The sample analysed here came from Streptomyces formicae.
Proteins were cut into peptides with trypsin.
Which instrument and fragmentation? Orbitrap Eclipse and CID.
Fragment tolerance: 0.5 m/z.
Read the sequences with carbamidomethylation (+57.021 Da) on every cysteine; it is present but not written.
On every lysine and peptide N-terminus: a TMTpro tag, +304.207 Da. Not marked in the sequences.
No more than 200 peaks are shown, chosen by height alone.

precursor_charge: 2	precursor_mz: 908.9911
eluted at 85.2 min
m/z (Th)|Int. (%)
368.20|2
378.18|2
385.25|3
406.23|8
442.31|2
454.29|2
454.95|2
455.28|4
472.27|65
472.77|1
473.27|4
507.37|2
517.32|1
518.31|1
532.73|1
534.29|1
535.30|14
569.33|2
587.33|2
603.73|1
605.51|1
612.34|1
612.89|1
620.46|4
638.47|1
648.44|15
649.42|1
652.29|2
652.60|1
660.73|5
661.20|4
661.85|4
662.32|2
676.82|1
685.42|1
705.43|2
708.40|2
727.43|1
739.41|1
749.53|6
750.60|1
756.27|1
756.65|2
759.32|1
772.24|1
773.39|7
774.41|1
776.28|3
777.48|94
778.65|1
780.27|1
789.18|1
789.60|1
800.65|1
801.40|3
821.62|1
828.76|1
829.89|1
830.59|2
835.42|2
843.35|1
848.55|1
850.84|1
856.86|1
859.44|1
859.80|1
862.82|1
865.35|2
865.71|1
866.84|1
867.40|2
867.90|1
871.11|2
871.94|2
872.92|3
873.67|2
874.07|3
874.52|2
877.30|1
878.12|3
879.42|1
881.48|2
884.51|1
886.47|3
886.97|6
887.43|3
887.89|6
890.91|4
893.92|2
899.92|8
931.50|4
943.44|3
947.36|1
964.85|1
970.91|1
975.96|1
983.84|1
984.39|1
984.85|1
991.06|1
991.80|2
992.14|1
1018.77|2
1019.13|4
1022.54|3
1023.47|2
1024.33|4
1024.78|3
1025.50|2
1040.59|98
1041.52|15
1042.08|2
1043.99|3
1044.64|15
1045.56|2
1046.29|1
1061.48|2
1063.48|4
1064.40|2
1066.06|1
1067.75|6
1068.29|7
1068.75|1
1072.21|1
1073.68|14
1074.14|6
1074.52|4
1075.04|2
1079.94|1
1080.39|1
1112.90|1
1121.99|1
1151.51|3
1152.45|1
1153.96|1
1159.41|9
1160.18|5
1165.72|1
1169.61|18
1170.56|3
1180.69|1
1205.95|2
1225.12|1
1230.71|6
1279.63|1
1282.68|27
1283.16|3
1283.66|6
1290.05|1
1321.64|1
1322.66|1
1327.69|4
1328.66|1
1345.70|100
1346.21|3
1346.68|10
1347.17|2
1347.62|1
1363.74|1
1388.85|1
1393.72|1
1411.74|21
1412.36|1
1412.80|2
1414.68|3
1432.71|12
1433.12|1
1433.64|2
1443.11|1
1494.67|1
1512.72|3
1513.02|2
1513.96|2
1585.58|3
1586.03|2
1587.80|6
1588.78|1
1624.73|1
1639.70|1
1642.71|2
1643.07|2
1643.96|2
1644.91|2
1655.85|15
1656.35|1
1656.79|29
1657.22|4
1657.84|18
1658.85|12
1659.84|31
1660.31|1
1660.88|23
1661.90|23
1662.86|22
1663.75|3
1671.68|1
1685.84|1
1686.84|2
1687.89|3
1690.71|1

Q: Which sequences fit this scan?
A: TELEPGLWDSPLR [0.99]

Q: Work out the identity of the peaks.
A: 385.25 y3, 406.23 b1, 455.28 y4-NH3, 472.27 y4, 507.37 a2, 535.30 b2, 587.33 y5, 620.46 a3, 648.44 b3, 649.42 b3 13C, 749.53 a4, 773.39 y6, 774.41 y6 13C, 777.48 b4, 778.65 b4 13C, 874.52 b5, 886.47 y7, 931.50 b6, 943.44 y8, 1022.54 y9-H2O, 1023.47 y9-H2O 13C, 1040.59 y9, 1041.52 y9 13C, 1044.64 b7, 1045.56 b7 13C, 1151.51 y10-H2O, 1152.45 y10-H2O 13C, 1169.61 y10, 1170.56 y10 13C, 1230.71 b8, 1282.68 y11, 1327.69 b9-H2O, 1328.66 b9-H2O 13C, 1345.70 b9, 1411.74 y12, 1414.68 b10-H2O, 1432.71 b10